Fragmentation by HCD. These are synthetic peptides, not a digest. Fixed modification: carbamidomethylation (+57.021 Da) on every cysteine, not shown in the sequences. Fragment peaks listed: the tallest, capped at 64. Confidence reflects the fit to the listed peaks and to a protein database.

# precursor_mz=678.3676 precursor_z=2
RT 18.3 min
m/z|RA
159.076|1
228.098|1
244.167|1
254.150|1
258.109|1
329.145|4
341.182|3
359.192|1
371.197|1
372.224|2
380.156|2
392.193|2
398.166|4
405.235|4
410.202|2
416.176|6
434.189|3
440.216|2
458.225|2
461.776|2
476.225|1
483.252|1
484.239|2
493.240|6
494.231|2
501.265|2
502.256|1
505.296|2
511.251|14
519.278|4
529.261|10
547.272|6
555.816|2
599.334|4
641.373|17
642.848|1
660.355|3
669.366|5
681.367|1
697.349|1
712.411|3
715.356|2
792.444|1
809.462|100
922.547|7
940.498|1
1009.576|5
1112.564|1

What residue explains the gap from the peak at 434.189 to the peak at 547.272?
A gap of 113.083 fits leucine or isoleucine (L/I), residue mass 113.084.

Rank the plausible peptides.
ASSTSLPAPGSRPK
Confidence in the match: very strong, 99%

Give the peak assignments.
159.076 -> b2; 228.098 -> b3-H2O; 244.167 -> y2; 329.145 -> b4-H2O; 405.235 -> y8^2; 410.202 -> internal-PAPGS; 416.176 -> b5-H2O; 434.189 -> b5; 461.776 -> y9^2; 505.296 -> y10^2; 519.278 -> a6; 529.261 -> b6-H2O; 547.272 -> b6; 555.816 -> y11^2; 599.334 -> y12^2; 641.373 -> y6; 642.848 -> y13^2; 669.366 -> precursor-H2O^2; 697.349 -> b8-H2O; 712.411 -> y7; 715.356 -> b8; 809.462 -> y8; 922.547 -> y9; 1009.576 -> y10; 1112.564 -> b12

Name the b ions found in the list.
b2, b5, b6, b8 and b12.

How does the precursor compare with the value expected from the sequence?
Computed m/z 678.3675, giving +0.1 ppm error.

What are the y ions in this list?
y2, y6, y7, y8, y9, y10, y11, y12 and y13.

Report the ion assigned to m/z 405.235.
The peak at m/z 405.235 is the ion y8^2, which here means the last 8 residues (PAPGSRPK), charge 2+.